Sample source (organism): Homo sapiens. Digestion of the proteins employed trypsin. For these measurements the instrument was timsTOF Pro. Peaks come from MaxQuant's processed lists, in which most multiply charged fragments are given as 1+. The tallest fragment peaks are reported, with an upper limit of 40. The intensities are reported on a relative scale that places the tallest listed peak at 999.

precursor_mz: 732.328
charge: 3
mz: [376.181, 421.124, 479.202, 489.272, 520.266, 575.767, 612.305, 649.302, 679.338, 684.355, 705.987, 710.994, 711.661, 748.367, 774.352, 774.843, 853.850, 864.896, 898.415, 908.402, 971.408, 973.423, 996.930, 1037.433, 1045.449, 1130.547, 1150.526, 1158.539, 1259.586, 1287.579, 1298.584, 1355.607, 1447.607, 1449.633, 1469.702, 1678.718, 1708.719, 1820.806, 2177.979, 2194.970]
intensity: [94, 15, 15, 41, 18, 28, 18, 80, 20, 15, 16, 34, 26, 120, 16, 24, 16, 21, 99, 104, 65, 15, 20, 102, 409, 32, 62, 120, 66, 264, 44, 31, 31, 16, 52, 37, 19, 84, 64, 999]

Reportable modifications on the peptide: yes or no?
Yes, it carries oxidation on M9, carbamidomethylation on C12, carbamidomethylation on C14 and deamidation on N17.

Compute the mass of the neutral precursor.
2193.962 Da = 3 × (m/z − 1.00728).

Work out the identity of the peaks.
376.18,y4+
489.27,y5+ +L
649.30,y6+ +C(cam)
748.37,y7+ +V
908.40,y8+ +C(cam)
1037.43,y9+ +E
1150.53,y10+ +L
575.77,y10++
971.41,y17++
520.27,b4+
898.42,b8+
1045.45,b9+ +M(ox)
1158.54,b10+ +L
1287.58,b11+ +E
1447.61,b12+ +C(cam)
853.85,b14++ +VC(cam)
1130.55,a10+
1259.59,a11+
710.99,prec-CH4SO+++
2194.97,prec+

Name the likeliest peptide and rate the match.
RPHETGGYM(ox)LEC(cam)VC(cam)LGN(deam)GK (very likely)

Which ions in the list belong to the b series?
b4, b8, b9, b10, b11, b12 and b14.

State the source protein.
Fibronectin (FN1, P02751), residues 156 to 174.

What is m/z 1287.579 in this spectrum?
m/z 1287.579 is due to b11+, that is, the first 11 residues (RPHETGGYMLE), charge 1+.

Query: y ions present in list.
y4, y5, y6, y7, y8, y9, y10 and y17.